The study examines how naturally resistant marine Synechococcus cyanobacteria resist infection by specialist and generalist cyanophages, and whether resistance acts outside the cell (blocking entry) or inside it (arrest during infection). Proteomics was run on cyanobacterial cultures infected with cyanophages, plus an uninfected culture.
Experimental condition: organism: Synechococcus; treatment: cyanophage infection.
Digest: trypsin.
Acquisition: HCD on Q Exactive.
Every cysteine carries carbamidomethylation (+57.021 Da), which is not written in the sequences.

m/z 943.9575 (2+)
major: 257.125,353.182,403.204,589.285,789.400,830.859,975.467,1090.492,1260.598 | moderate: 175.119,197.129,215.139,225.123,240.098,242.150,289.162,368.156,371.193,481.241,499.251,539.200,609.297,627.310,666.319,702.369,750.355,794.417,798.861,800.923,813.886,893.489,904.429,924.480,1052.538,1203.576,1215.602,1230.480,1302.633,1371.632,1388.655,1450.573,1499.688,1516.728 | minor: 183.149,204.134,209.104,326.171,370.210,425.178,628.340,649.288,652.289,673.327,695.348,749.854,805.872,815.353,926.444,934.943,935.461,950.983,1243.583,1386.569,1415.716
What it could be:
- ELQQQGLDADSIWNNR	very high
Share of listed intensity explained: 65%
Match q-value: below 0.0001
What each peak is: {"1260.598": "y11", "589.285": "y4", "1090.492": "y9", "353.182": "b3-H2O", "789.400": "y6", "975.467": "y8", "257.125": "int. QQ", "403.204": "y3", "1388.655": "y12", "904.429": "y7", "1516.728": "y13", "1203.576": "y10", "1371.632": "y12-NH3", "813.886": "y14-H2O++", "175.119": "y1", "666.319": "b6-H2O", "371.193": "b3", "481.241": "b4-H2O", "702.369": "y5", "1499.688": "y13-NH3", "225.123": "b2-H2O", "289.162": "y2", "215.139": "a2", "750.355": "y13-H2O++ M+1", "499.251": "b4", "609.297": "b5-H2O", "627.310": "b5", "242.150": "int. LQ", "370.210": "int. LQQ", "749.854": "y13-H2O++", "934.943": "p-H2O++"}